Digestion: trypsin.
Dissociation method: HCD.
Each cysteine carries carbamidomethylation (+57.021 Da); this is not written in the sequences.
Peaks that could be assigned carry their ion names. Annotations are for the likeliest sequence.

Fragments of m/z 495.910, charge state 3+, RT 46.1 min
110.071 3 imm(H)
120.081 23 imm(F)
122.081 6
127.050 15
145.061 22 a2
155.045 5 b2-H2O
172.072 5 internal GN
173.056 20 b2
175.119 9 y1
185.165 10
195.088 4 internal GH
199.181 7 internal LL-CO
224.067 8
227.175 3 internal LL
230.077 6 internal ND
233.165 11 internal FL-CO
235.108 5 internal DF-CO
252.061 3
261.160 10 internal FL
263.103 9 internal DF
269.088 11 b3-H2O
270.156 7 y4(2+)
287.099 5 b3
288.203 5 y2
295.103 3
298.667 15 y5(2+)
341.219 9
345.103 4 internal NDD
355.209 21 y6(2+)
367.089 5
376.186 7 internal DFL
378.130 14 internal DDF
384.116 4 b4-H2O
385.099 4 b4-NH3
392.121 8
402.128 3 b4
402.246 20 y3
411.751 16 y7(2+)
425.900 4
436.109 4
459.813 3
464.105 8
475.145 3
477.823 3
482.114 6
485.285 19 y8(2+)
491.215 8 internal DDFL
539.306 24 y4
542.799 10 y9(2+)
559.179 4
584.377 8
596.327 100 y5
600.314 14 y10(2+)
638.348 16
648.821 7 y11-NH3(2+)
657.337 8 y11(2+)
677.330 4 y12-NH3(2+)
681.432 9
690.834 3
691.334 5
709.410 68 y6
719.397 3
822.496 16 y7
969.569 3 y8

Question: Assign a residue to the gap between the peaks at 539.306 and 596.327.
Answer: The gap equals 57.021 and corresponds to glycine (G), which has a residue mass of 57.021.

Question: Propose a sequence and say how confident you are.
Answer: DGNDDFLLGHNLR
Certainty: 0.99

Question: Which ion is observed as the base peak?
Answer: The peak at m/z 596.327 is y5: the last 5 residues (GHNLR), charge 1+.

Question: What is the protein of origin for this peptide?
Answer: Nucleosome assembly protein 1-like 2 (NAP1L2, Q9ULW6), residues 385 to 397.